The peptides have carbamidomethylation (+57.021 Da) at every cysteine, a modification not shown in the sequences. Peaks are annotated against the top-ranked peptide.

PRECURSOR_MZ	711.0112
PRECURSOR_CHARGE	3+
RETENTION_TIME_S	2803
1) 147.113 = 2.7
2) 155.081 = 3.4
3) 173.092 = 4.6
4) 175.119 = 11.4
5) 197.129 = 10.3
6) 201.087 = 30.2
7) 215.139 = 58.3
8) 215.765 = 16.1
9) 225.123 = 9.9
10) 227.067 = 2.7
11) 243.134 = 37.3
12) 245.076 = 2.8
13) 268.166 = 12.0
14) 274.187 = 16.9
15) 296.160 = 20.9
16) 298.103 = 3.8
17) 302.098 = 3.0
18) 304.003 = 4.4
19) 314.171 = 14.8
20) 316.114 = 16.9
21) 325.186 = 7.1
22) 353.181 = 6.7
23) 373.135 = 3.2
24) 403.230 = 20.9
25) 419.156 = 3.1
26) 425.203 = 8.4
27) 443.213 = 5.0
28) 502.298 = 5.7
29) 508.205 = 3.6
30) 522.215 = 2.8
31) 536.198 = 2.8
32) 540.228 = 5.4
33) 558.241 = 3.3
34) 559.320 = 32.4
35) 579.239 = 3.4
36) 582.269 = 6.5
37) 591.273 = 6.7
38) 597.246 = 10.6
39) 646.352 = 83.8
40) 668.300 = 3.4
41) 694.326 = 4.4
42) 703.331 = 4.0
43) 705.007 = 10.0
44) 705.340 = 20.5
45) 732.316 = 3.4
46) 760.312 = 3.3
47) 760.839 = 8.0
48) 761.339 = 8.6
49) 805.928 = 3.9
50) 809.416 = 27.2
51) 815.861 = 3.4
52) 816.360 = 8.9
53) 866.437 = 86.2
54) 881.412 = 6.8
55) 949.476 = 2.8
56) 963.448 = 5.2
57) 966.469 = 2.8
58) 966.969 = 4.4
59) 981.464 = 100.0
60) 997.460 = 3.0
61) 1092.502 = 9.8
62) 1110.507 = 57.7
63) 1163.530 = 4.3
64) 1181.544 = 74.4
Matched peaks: {"y1 +R": 175.119, "y8": 997.460, "y12++": 668.300, "y14++ +GQ": 760.839, "y16++ +LQ": 881.412, "y18++ +GL": 966.469, "y15-H2O++": 815.861, "y15-NH3++": 816.360, "b4-NH3": 353.181, "prec-H2O+++": 705.007, "prec-NH3+++": 705.340, "y14++ isotope": 761.339, "y18++ isotope": 966.969}
Possible identities:
- QAGLLQGQGGSHEDYSQSLR (0.90)
Modified residues: none
Calculated monoisotopic mass: 2130.0090 Da
Mass error: +1.3 ppm
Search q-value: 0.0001
Protein: Nesprin-3 (SYNE3, A0AAA9SDZ4)
Location: 903-922
Neutral mass: 2130.012 Da
Stretches of unproven order: Q1-A2, G3-L4, L5-Q6, G7-Q8, G9-H12, E13-L19

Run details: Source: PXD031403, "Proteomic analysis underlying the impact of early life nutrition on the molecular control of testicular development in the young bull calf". The analysed material came from Bos taurus. Sample conditions: material: testes parenchyma. Protease for the digest: trypsin. The spectra come from Q Exactive, and fragmentation was by HCD.